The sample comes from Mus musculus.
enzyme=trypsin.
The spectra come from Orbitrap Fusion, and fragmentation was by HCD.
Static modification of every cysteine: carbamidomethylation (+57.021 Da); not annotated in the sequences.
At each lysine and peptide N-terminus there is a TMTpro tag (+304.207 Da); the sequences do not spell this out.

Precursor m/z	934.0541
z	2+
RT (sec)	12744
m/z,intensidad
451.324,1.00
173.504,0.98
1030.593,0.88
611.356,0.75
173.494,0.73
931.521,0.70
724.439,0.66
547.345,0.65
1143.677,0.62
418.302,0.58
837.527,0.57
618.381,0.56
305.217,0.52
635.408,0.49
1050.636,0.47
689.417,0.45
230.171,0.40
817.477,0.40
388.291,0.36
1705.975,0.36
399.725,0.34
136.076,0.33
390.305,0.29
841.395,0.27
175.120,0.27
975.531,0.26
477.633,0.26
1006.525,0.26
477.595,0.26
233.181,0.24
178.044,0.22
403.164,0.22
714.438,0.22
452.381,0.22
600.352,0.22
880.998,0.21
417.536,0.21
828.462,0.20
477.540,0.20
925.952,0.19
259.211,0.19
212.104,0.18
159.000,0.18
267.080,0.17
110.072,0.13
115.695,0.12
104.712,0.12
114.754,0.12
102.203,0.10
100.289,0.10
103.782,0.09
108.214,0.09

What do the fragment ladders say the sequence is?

Neutral mass 1866.094 Da (precursor m/z 934.0541, 2+).

y series (read from the C-terminus; start 19.018, water plus a proton):
y1 451.324: +432.306 = K(+304.21)
y2 611.356: +160.032 = C(+57.02)
y3 724.439: +113.083 = L/I
y4 837.527: +113.088 = L/I
y6 1050.636: +213.109 = a gap consistent with G + R, or N + V
The whole peptide (MH+) lies 816.46 above the last y ion, matching an unread stretch

Take a proton (1.007) as the start and read the b series from the N-terminus:
b1 418.302: +417.295 = L/I with the terminal +304.21
b2 547.345: +129.043 = E
b3 618.381: +71.036 = A
b4 689.417: +71.036 = A
b5 817.477: +128.060 = Q
b6 931.521: +114.044 = N
b7 1030.593: +99.072 = V
b8 1143.677: +113.084 = L/I
(MH+ - H2O) less the final b ion: 705.41 = an unread stretch

For the matched peptide, LEAAQNVLLCK, the calculated mass is 1866.089 Da. Caveat: nothing in these steps tells L from I.

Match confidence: confident, 99%
Labelled peaks: 451.324 -> y1 | 1030.593 -> b7 | 611.356 -> y2 | 931.521 -> b6 | 724.439 -> y3 | 547.345 -> b2 | 1143.677 -> b8 | 418.302 -> b1 | 837.527 -> y4 | 618.381 -> b3 | 305.217 -> intact tag | 1050.636 -> y6 | 689.417 -> b4 | 817.477 -> b5 | 390.305 -> a1